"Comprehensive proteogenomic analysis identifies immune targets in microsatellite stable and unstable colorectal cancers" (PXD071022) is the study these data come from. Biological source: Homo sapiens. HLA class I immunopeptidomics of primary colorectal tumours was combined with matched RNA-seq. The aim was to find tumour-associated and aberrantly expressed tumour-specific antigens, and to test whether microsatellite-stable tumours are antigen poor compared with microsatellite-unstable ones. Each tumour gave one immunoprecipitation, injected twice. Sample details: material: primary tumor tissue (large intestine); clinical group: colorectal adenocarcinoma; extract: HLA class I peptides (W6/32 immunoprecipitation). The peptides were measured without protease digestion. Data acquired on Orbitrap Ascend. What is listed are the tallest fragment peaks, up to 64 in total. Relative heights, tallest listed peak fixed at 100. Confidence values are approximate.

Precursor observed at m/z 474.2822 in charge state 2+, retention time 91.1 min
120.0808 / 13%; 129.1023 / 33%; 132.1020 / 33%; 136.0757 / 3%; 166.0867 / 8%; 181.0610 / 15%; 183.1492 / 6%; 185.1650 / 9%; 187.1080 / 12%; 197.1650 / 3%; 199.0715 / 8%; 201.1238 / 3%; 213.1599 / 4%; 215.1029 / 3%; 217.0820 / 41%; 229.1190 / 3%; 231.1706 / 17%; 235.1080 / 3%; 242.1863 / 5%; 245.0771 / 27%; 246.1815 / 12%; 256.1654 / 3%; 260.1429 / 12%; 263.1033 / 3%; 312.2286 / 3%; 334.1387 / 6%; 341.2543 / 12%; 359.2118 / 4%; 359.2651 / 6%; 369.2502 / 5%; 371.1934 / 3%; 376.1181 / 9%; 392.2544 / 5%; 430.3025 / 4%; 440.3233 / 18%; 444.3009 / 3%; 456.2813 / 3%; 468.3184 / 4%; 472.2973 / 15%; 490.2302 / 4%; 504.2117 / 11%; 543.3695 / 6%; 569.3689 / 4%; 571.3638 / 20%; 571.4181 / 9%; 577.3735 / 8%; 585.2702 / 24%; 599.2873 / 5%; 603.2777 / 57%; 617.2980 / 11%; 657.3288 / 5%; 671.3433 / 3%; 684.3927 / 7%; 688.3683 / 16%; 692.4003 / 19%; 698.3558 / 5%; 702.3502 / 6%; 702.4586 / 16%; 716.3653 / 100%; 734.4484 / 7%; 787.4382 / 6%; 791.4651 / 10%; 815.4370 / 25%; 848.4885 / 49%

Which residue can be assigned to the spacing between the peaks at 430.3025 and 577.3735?
Taking the difference yields 147.0710, in agreement with phenylalanine (F), residue mass 147.0684.

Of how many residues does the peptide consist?
Number of residues: 9.

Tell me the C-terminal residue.
Valine, V.

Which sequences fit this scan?
VGVDFALKV
Confidence: confident

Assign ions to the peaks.
- y2, 246.1815
- y3, 359.2651
- y4, 430.3025
- y5, 577.3735
- y6, 692.4003
- y7, 791.4651
- y8, 848.4885
- b3, 256.1654
- b4, 371.1934
- y3-H2O, 341.2543
- a2, 129.1023
- imm. F, 120.0808
Looks chimeric with: DEMKVLVL, 2+, precursor 473.77. Ions: y1 132.1020, y2 231.1706, b2 245.0771, b3 376.1181, b4 504.2117, y5 571.4181, b5 603.2777, y6 702.4586, b6 716.3653, b7 815.4370